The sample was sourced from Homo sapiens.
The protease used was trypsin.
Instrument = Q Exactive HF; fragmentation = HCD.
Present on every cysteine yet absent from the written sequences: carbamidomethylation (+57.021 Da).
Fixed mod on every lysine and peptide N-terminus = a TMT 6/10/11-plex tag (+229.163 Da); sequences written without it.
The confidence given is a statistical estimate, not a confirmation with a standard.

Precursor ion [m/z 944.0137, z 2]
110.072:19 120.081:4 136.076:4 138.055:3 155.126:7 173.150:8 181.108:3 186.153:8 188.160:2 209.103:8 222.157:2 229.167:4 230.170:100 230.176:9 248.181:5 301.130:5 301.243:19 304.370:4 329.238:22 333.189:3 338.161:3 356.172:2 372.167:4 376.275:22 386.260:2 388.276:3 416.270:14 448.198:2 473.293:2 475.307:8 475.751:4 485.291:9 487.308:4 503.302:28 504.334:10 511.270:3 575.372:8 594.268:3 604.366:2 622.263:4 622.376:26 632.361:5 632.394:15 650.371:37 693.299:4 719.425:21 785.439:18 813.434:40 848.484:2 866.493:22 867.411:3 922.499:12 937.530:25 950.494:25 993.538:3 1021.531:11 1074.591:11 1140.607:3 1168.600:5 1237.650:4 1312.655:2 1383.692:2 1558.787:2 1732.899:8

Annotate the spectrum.
Imm-H 110.072, Imm-F 120.081, Imm-Y 136.076, int. HA-CO 181.108, int. HA 209.103, whole tag 230.170, int. YH 301.130, a(1) 301.243, b(1) 329.238, int. HAF 356.172, int. YHA 372.167, y(1) 376.275, a(2) 388.276, b(2) 416.270, int. FYH 448.198, a(3) 475.307, b(6)++ 475.751, b(3)-H2O 485.291, y(2)-NH3 487.308, b(3) 503.302, y(2) 504.334, b(7)++ 511.270, y(3) 575.372, a(4) 622.376, b(4)-H2O 632.361, y(4) 632.394, b(4) 650.371, y(5) 719.425, a(5) 785.439, b(5) 813.434, y(6)-H2O 848.484, y(6) 866.493, a(6) 922.499, y(7) 937.530, b(6) 950.494, a(7) 993.538, b(7) 1021.531, y(8) 1074.591, a(8) 1140.607, b(8) 1168.600, y(9) 1237.650, b(10) 1312.655, b(11) 1383.692, y(12) 1558.787

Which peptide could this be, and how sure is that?
VSSFYHAFSGAQK
Confidence: almost certain
Alternative assignments: nothing close

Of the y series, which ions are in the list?
y1, y2, y3, y4, y5, y6, y7, y8, y9 and y12.

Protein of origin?
Alpha-actinin-1 (ACTN1, P12814), residues 242 to 254; number of other genes with the same peptide: 1.

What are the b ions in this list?
b1, b2, b3, b4, b5, b6, b7, b8, b10 and b11.

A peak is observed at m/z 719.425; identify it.
You are looking at y(5) at m/z 719.425, which corresponds to the last 5 residues (SGAQK), charge 1+.